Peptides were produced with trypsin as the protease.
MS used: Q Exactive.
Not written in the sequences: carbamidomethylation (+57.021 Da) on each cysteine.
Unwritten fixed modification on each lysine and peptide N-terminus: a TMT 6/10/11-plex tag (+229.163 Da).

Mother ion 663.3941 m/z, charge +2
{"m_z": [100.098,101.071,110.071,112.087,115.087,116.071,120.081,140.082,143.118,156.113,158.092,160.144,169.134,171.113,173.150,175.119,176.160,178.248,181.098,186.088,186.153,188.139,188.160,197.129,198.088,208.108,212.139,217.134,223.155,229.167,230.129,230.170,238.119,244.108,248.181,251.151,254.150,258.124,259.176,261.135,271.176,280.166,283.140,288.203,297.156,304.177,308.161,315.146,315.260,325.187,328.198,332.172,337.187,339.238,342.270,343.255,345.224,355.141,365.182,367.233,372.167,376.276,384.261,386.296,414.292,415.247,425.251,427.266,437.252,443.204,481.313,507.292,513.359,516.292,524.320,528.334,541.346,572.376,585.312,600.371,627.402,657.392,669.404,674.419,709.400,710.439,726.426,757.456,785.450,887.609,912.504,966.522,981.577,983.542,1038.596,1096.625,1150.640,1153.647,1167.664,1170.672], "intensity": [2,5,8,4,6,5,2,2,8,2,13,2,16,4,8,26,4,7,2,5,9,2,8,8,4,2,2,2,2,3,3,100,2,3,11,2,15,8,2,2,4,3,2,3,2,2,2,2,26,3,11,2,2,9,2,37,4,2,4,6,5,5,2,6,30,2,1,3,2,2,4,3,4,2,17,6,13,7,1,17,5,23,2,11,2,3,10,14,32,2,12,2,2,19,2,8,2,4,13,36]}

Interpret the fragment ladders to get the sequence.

In neutral form, the 2+ precursor at m/z 663.3941 has a mass of 1324.774 Da.

The y-ion series, read from the C-terminus, with a start of 19.018 (water plus a proton):
y1 175.119: +156.101 = R
y2 288.203: +113.084 = L/I
y3 345.224: +57.021 = G
y5 541.346: +196.122 = a gap that fits P + V (order open)
y6 669.404: +128.058 = Q
y7 726.426: +57.022 = G
y8 912.504: +186.078 = W
y9 983.542: +71.038 = A
Last y ion to MH+: 342.24 = L/I with the terminal +229.16

From the N-terminus, the b series, with one proton (1.007) as its origin:
b1 343.255: +342.248 = L/I with the terminal +229.16
b2 414.292: +71.037 = A
b3 600.371: +186.079 = W
b4 657.392: +57.021 = G
b5 785.450: +128.058 = Q
b7 981.577: +196.127 = a gap that fits P + V (order open)
b8 1038.596: +57.019 = G
From the last b ion to the whole peptide (MH+ - H2O): 269.17 = a gap that fits L/I + R (order open)

These steps get as far as LAWGQ{196.127}GLR, leaving the gaps open. Each L may be isoleucine.

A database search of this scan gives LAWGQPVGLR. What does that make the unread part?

PV accounts for the 196.127 gap (calc. 196.121).
Calculated mass 1324.782 Da; observed 1324.774 Da.

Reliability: 90%
Peak assignments: 175.119: y1 +R; 288.203: y2 +L; 345.224: y3 +G; 541.346: y5 +PV; 271.176: y5++; 669.404: y6 +Q; 726.426: y7 +G; 912.504: y8 +W; 983.542: y9 +A; 343.255: b1 +L; 414.292: b2 +A; 600.371: b3 +W; 657.392: b4 +G; 785.450: b5 +Q; 981.577: b7 +PV; 1038.596: b8 +G; 158.092: y1-NH3; 328.198: y3-NH3; 427.266: y4-NH3; 524.320: y5-NH3; 709.400: y7-NH3; 966.522: y9-NH3; 315.260: a1; 386.296: a2; 572.376: a3; 757.456: a5; 143.118: GL-CO internal; 169.134: PV-CO internal; 171.113: GL internal; 186.088: GQ internal; 197.129: PV internal; 230.129: AW-CO internal; 244.108: WG internal; 254.150: PVG internal; 258.124: AW internal; 283.140: GQP internal; 315.146: AWG internal; 325.187: QPV internal; 367.233: PVGL internal; 372.167: WGQ internal; 443.204: AWGQ internal; 101.071: immonium Q; 112.087: immonium R-NH3; 230.170: tag ion